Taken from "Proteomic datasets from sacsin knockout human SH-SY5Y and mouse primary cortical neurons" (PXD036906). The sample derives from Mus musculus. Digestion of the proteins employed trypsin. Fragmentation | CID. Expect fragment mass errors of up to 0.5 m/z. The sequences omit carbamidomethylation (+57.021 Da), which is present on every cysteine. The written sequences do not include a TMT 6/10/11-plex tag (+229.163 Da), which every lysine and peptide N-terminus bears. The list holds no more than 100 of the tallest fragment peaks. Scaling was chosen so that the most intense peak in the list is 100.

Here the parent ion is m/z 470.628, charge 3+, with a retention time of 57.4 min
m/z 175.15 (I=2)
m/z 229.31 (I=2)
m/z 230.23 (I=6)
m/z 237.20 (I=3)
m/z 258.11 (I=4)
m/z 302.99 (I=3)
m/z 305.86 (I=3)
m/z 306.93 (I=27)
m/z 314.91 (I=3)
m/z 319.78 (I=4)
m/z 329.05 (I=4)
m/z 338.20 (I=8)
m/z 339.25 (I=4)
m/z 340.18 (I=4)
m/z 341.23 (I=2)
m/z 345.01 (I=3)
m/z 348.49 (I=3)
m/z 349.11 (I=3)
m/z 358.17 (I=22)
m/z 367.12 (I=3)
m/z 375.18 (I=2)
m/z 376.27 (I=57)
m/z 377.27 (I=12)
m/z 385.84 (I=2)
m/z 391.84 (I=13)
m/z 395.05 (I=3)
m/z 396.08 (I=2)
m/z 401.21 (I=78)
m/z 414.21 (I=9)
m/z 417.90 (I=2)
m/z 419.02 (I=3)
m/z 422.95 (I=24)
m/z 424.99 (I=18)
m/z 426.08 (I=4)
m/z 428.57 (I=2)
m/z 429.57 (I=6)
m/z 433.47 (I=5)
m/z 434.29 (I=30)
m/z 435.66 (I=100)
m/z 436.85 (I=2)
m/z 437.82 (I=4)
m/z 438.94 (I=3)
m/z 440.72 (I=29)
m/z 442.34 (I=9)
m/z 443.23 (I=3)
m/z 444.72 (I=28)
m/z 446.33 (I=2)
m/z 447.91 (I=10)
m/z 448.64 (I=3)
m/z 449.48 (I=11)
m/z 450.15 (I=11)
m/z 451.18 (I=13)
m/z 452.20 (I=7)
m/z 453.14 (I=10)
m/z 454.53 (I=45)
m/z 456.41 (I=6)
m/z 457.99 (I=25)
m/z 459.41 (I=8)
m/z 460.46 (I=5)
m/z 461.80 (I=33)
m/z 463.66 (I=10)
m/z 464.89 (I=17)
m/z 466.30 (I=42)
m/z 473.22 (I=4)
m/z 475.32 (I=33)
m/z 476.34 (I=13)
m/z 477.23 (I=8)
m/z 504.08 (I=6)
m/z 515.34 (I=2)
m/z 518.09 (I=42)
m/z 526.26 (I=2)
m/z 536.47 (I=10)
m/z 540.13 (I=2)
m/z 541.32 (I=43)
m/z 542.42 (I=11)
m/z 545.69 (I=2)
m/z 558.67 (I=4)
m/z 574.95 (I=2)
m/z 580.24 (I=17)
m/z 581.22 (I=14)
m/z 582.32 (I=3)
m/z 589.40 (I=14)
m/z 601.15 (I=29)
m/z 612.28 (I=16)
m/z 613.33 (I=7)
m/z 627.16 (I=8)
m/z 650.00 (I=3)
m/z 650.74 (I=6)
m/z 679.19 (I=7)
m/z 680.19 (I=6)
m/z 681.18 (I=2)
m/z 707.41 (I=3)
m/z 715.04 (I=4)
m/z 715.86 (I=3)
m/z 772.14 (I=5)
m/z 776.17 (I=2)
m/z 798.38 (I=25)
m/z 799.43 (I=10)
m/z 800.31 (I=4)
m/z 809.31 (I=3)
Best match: VLVPCHVK
How sure: confident, 99%
Elemental formula: C59[13C]8H114N14[15N]2O14S | Calculated monoisotopic mass: 1408.8630 Da | Cleavages seen: 5 of 7 | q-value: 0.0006 | Neutral mass: 1408.862 Da | Stretches of unproven order: V1-L2, P4-C5
Peak identities: 376.27 is y1+ | 475.32 is y2+ | 612.28 is y3+ | 435.66 is y5++ | 442.34 is b2+ | 798.38 is b5+ | 518.09 is b7++ | 358.17 is y1-H2O+ | 459.41 is b6-H2O++ | 414.21 is a2+ | 541.32 is b3+ or y7++ | 464.89 is p-H2O+++ | 377.27 is y1+ M+1 | 443.23 is b2+ M+1 | 476.34 is y2+ M+1 | 613.33 is y3+ M+1 | 799.43 is b5+ M+1